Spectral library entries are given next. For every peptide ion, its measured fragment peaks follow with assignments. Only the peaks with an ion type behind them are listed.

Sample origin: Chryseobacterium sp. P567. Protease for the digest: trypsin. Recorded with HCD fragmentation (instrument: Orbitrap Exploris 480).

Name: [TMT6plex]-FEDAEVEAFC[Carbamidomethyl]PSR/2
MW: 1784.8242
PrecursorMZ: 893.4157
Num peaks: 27
120.0807 21 imm F
133.0430 12 imm C(cam)
175.1188 47 y1
230.1702 100 tag ion
342.1769 39 y3-NH3
349.2440 18 a1
359.2041 21 y3
377.2385 22 b1
502.2085 17 y4-NH3
506.2798 24 b2
519.2343 16 y4
621.3078 92 b3
692.3432 16 b4
737.3395 47 y6
821.3855 53 b5
866.3785 13 y7
884.4080 35 precursor-H2O++
920.4547 32 b6
965.4491 30 y8
1049.4987 43 b7
1094.4926 12 y9
1120.5364 41 b8
1165.5302 85 y10
1267.6018 21 b9
1280.5604 29 y11
1409.6019 34 y12
1427.6310 14 b10
ID confidence: very high, 99%

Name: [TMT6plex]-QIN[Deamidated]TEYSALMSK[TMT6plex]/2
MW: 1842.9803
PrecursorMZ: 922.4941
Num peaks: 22
136.0756 26 imm Y
230.1700 96 tag ion
330.2339 15 a1
358.2289 68 b1
376.2757 37 y1
443.3181 10 a2
463.3070 24 y2
471.3121 41 b2
586.3392 100 b3
594.3480 23 y3
707.4319 14 y4
778.4694 10 y5
816.4320 9 b5
865.5001 12 y6
913.4923 8 precursor-H2O++
913.9858 15 precursor-NH3++
1028.5651 15 y7
1137.5591 8 b8
1250.6449 11 b9
1258.6544 55 y9
1373.6802 27 y10
1486.7589 15 y11
ID confidence: very high, 99%

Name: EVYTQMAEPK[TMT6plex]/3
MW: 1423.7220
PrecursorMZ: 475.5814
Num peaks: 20
136.0756 42 imm Y
201.0873 7 int. AE
201.1233 15 a2
229.1182 7 b2
230.1129 9 int. TQ
230.1701 47 tag ion
237.1233 4 int. YT-CO
237.1678 37 y2++
247.1078 7 int. YT-H2O
265.1176 5 int. YT
374.1707 5 b3-H2O
375.1678 6 int. YTQ-H2O
376.2757 78 y1
393.1765 7 int. YTQ
473.3284 100 y2
584.3598 7 y3-H2O
602.3755 9 y3
603.2770 5 b5-H2O
621.2856 5 b5
673.4045 5 y4
ID confidence: very high, 99%

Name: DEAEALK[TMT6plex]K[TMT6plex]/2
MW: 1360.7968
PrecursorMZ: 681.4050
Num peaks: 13
230.1700 77 tag ion
245.0766 13 b2
316.1133 9 b3
376.2755 96 y1
459.3308 31 y4++
523.8528 9 y5++
559.3703 33 y6++
623.8918 54 y7++
672.3994 64 precursor-H2O++
733.5336 12 y2
846.6168 10 y3
917.6542 9 y4
986.5318 100 b7
ID confidence: very high, 99%